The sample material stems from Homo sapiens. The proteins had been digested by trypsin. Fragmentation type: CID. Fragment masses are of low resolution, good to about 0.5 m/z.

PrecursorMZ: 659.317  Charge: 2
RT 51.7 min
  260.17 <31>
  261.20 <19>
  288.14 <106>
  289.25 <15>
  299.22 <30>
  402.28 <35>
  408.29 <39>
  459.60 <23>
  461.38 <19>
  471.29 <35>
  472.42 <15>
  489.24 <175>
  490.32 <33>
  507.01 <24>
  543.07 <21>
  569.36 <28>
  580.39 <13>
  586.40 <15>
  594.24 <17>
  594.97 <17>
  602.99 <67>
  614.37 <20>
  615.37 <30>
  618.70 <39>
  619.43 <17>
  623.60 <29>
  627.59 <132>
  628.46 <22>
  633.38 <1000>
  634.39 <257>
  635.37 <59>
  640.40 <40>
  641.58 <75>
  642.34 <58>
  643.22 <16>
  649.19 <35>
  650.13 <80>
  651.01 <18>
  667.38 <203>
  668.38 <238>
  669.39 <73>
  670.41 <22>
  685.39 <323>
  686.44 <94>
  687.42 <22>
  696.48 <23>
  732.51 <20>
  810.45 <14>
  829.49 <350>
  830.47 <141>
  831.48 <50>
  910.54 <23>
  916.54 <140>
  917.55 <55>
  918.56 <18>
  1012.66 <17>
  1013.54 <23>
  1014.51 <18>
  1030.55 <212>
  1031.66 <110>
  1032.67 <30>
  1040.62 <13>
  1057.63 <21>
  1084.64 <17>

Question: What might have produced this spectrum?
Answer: LC[+71.0371]NSPVPQM[+15.9949]GGK
Match confidence: 0.90

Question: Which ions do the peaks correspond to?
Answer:
- a2, 260.17
- b2, 288.14
- b3, 402.28
- y4, 408.29
- b4-H2O, 471.29
- b4-H2O iso1, 472.42
- b4, 489.24
- b4 iso1, 490.32
- b5-NH3, 569.36
- y11²⁺, 602.99
- y6-H2O, 615.37
- y6, 633.38
- y6 iso1, 634.39
- p-H2O²⁺, 650.13
- b6-H2O, 667.38
- b6-NH3, 668.38
- b6-NH3 iso1, 669.39
- b6, 685.39
- b6 iso1, 686.44
- y8, 829.49
- y8 iso1, 830.47
- b8, 910.54
- y9, 916.54
- y9 iso1, 917.55
- y10-NH3, 1013.54
- y10-NH3 iso1, 1014.51
- y10, 1030.55
- y10 iso1, 1031.66
- b9, 1057.63

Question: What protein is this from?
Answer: Thrombospondin-2 (THBS2, P35442), residues 463 to 474.

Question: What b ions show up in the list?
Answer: b2, b3, b4, b6, b8 and b9.

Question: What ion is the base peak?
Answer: m/z 633.38 corresponds to y6, i.e. the last 6 residues (PQMGGK), charge 1+.

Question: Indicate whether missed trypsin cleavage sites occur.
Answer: There are none.